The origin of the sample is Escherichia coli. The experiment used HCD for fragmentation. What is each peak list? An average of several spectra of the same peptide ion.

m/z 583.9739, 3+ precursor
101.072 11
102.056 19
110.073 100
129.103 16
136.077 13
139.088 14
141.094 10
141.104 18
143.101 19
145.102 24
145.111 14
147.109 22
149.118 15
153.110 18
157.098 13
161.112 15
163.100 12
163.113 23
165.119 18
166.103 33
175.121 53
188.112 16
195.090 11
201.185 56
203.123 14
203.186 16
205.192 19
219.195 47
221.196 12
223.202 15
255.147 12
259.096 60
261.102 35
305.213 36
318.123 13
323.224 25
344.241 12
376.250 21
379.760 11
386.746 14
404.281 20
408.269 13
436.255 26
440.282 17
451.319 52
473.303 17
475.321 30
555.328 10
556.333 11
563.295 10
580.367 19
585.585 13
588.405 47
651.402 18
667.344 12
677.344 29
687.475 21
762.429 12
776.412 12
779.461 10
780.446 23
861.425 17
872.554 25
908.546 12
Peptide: (itraq8)-EENVIGHYITDR
P(correct): 0.99
Modifications: an iTRAQ 8-plex tag on the N-terminus | Molecular formula: C69[13C]7H120N21[15N]O25 | Share of listed intensity explained: 21% | Cleavages seen: 6 of 11 | From protein: Oxidoreductase YdhF (ydhF, P76187) | Species: Escherichia coli
Fragment matches:
- 102.056: immonium E
- 110.073: immonium H
- 136.077: immonium Y
- 175.121: y1
- 305.213: tag ion
- 563.295: b2
- 667.344: y5
- 677.344: b3
- 776.412: b4
- 861.425: y7